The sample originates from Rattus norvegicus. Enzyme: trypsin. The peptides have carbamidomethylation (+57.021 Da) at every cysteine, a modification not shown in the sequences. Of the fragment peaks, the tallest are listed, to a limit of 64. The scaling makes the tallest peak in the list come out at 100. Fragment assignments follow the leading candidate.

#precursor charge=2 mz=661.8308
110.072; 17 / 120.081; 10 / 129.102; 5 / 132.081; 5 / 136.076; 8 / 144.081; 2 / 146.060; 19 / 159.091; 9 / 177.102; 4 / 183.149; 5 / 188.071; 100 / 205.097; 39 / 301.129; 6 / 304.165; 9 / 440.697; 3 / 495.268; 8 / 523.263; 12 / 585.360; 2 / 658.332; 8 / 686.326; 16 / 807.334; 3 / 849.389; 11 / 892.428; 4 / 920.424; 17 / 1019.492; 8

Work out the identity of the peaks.
y1: 205.097
y2: 304.165
b5: 523.263
b6: 686.326
b7: 849.389
b8: 920.424
b9: 1019.492
a5: 495.268
a6: 658.332
a8: 892.428
int. HY: 301.129
Imm-H: 110.072
Imm-Y: 136.076
Imm-W: 159.091

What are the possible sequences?
INSAHYYAVVW - 99%

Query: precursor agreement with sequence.
Error in ppm: +1.2 (calculated m/z 661.8300).